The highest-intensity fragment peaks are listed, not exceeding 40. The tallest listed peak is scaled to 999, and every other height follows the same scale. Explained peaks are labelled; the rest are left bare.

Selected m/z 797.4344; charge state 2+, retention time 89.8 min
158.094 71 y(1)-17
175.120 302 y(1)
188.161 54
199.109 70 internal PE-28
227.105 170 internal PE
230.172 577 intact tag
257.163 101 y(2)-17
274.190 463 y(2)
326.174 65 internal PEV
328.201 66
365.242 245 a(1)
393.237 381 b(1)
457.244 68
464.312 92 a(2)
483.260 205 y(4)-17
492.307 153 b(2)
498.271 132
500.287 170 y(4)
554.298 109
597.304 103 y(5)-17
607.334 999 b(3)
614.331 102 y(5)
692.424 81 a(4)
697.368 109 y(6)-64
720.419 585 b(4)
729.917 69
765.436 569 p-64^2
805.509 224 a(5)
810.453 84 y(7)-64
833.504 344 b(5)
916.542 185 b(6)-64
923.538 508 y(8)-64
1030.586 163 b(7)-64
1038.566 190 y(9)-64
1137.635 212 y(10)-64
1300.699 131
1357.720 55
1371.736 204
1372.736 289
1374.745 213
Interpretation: (+229.16)-YVDLIM(+15.99)NPEVR (near certain)
Mods: a TMT 6/10/11-plex tag on the N-terminus and oxidation on M6
Elemental formula: C68[13C]4H117N16[15N]O21S
Intensity explained: 84%
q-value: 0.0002
Protein: Lysine--tRNA ligase (lysS, B8FZE8)
Position in protein: 153-163
Protein's organism: Desulfitobacterium hafniense
Neutral mass: 1592.854 Da
Residues whose order the peaks leave open: P8-E9

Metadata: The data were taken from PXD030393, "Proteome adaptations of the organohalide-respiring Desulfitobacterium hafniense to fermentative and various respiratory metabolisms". The sample was obtained from Desulfitobacterium hafniense DCB-2. The sample: strain: DCB-2; material: cells; extract: OFF-Gel peptide fraction; fraction: 01. enzyme=trypsin. Fragment spectra were generated by HCD and measured on Orbitrap Fusion Lumos.